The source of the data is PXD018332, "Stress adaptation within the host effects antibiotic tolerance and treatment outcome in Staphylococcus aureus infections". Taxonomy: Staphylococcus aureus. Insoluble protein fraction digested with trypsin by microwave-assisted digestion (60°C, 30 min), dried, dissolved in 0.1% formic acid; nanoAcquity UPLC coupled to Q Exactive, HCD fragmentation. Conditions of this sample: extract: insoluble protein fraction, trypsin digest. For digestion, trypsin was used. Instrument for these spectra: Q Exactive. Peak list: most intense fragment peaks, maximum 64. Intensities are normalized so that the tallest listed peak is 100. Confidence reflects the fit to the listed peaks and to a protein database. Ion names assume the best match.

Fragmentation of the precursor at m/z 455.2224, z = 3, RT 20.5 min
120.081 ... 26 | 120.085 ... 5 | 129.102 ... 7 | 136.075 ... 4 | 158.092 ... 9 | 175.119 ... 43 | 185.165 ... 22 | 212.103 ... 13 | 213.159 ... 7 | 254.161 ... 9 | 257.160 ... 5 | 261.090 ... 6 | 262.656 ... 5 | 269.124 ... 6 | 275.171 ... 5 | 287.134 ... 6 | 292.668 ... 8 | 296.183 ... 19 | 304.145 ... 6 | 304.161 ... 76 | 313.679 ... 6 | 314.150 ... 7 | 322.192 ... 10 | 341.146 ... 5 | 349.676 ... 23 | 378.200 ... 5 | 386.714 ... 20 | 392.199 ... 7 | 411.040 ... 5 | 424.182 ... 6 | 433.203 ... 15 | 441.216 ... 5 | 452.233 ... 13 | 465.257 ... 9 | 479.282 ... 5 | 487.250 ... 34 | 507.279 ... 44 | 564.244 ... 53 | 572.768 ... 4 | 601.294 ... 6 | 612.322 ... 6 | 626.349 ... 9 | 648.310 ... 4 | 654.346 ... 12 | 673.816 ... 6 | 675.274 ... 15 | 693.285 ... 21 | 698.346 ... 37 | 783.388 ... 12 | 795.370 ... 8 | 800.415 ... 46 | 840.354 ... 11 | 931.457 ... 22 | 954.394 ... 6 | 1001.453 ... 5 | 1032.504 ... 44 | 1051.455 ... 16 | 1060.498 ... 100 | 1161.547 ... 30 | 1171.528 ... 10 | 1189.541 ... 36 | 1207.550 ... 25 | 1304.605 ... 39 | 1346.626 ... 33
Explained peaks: 175.119 -> y1, 304.161 -> y2, 433.203 -> y3, 564.244 -> y4, 693.285 -> y5, 840.354 -> y6, 954.394 -> y7, 1051.455 -> y8, 1207.550 -> y9, 262.656 -> b4^2+, 800.415 -> b6, 931.457 -> b7, 1060.498 -> b8, 1189.541 -> b9, 158.092 -> y1-NH3, 287.134 -> y2-NH3, 675.274 -> y5-H2O, 296.183 -> b2-NH3, 507.279 -> b4-NH3, 654.346 -> b5-NH3, 783.388 -> b6-NH3, 392.199 -> b6-NH3^2+, 1171.528 -> b9-H2O, 1032.504 -> a8, 1161.547 -> a9, 212.103 -> internal PN, 254.161 -> internal RP, 261.090 -> internal EM, 120.081 -> imm(F)
Suggested sequence: RRPNFEMEER
Confidence: 99%
Alternative assignments: none
Explained intensity: 66%
Cleavages seen: 9 of 9
From protein: Fructose-1,6-bisphosphatase class 3 (fbp, Q99RB9)
Residues: 332-341
Order taken from the database: none